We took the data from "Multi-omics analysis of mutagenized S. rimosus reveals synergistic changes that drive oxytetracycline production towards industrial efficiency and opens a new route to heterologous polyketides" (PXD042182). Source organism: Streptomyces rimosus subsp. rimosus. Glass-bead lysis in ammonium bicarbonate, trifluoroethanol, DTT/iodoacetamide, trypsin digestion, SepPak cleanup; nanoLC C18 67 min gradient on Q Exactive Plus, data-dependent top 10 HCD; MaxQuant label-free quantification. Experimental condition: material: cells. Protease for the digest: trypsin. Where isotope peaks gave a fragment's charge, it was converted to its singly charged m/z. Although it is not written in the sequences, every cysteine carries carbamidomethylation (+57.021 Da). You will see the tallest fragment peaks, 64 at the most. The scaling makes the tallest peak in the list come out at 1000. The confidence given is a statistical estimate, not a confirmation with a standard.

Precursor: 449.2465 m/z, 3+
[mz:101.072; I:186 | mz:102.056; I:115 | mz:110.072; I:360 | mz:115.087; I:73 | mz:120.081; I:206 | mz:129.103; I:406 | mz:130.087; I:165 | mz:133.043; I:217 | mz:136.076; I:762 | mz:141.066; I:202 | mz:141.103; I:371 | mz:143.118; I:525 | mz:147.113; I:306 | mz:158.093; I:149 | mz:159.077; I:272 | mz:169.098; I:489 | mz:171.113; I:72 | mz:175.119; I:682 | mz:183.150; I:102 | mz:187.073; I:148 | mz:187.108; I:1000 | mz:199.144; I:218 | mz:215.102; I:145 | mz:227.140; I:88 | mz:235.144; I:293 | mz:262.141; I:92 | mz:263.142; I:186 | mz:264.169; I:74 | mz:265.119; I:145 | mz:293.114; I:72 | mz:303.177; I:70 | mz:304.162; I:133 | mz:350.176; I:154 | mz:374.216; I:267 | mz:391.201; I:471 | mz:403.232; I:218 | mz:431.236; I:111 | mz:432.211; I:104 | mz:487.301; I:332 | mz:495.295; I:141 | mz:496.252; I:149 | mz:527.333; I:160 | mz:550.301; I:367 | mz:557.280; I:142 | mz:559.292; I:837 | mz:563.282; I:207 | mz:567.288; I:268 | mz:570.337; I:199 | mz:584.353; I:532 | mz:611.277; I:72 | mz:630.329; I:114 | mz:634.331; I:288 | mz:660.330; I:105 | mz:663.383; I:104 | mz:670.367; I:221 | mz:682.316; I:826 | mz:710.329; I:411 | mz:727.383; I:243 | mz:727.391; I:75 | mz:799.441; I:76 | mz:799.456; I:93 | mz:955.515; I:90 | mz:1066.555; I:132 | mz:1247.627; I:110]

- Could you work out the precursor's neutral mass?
  First m/z − 1.00728, then × 3: 1344.718 Da.

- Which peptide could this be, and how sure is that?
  {"KEYAAAQPLAGAR": "99%"}

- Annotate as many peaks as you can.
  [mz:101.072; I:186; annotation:imm(Q) | mz:102.056; I:115; annotation:imm(E) | mz:110.072; I:360; annotation:n/a | mz:115.087; I:73; annotation:n/a | mz:120.081; I:206; annotation:n/a | mz:129.103; I:406; annotation:n/a | mz:130.087; I:165; annotation:n/a | mz:133.043; I:217; annotation:n/a | mz:136.076; I:762; annotation:imm(Y) | mz:141.066; I:202; annotation:n/a | mz:141.103; I:371; annotation:n/a | mz:143.118; I:525; annotation:n/a | mz:147.113; I:306; annotation:n/a | mz:158.093; I:149; annotation:y1-NH3 | mz:159.077; I:272; annotation:n/a | mz:169.098; I:489; annotation:n/a | mz:171.113; I:72; annotation:n/a | mz:175.119; I:682; annotation:y1 | mz:183.150; I:102; annotation:n/a | mz:187.073; I:148; annotation:n/a | mz:187.108; I:1000; annotation:n/a | mz:199.144; I:218; annotation:n/a | mz:215.102; I:145; annotation:n/a | mz:227.140; I:88; annotation:n/a | mz:235.144; I:293; annotation:n/a | mz:262.141; I:92; annotation:n/a | mz:263.142; I:186; annotation:n/a | mz:264.169; I:74; annotation:n/a | mz:265.119; I:145; annotation:n/a | mz:293.114; I:72; annotation:n/a | mz:303.177; I:70; annotation:y3 | mz:304.162; I:133; annotation:n/a | mz:350.176; I:154; annotation:n/a | mz:374.216; I:267; annotation:y4 | mz:391.201; I:471; annotation:n/a | mz:403.232; I:218; annotation:n/a | mz:431.236; I:111; annotation:n/a | mz:432.211; I:104; annotation:n/a | mz:487.301; I:332; annotation:y5 | mz:495.295; I:141; annotation:n/a | mz:496.252; I:149; annotation:n/a | mz:527.333; I:160; annotation:n/a | mz:550.301; I:367; annotation:n/a | mz:557.280; I:142; annotation:n/a | mz:559.292; I:837; annotation:n/a | mz:563.282; I:207; annotation:b5 | mz:567.288; I:268; annotation:n/a | mz:570.337; I:199; annotation:n/a | mz:584.353; I:532; annotation:y6 | mz:611.277; I:72; annotation:n/a | mz:630.329; I:114; annotation:n/a | mz:634.331; I:288; annotation:b6 | mz:660.330; I:105; annotation:n/a | mz:663.383; I:104; annotation:n/a | mz:670.367; I:221; annotation:n/a | mz:682.316; I:826; annotation:n/a | mz:710.329; I:411; annotation:n/a | mz:727.383; I:243; annotation:n/a | mz:727.391; I:75; annotation:n/a | mz:799.441; I:76; annotation:n/a | mz:799.456; I:93; annotation:n/a | mz:955.515; I:90; annotation:n/a | mz:1066.555; I:132; annotation:n/a | mz:1247.627; I:110; annotation:n/a]

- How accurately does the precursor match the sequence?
  Theory gives m/z 449.2456; the error is then +2.0 ppm.

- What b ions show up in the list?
  b5 and b6.

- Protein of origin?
  Adenosylhomocysteinase (ahcY, A0ABY3Z5Q4), residues 40 to 52.